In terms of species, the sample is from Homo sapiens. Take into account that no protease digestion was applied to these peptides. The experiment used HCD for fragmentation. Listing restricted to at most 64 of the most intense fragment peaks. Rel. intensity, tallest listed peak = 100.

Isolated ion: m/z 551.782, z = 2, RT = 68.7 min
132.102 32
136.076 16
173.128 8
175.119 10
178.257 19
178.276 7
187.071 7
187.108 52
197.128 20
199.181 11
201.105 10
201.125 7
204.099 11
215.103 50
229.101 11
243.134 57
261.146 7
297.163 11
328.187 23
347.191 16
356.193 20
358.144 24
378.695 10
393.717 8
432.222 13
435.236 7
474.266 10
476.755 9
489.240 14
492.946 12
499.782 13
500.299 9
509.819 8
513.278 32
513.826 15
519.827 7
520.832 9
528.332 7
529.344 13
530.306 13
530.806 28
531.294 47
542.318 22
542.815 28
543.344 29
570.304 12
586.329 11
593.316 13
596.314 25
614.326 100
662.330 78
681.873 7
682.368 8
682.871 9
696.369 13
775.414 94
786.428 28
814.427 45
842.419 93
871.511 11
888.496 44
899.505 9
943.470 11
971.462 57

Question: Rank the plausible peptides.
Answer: NRLETPMEL [99%]

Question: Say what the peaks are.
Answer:
ion	m/z
b5	614.326
b7	842.419
b8	971.462
y2-18	243.134
a7	814.427
y1	132.102
b4	513.278
b5-18	596.314
internal PME	358.144
b6(2+)	356.193
b6-18(2+)	347.191
y4	489.240
a8	943.470
a5	586.329
y2	261.146

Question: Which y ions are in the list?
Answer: y1, y2 and y4.

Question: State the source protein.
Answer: Intermembrane lipid transfer protein VPS13D (VPS13D, Q5THJ4), residues 3056 to 3064.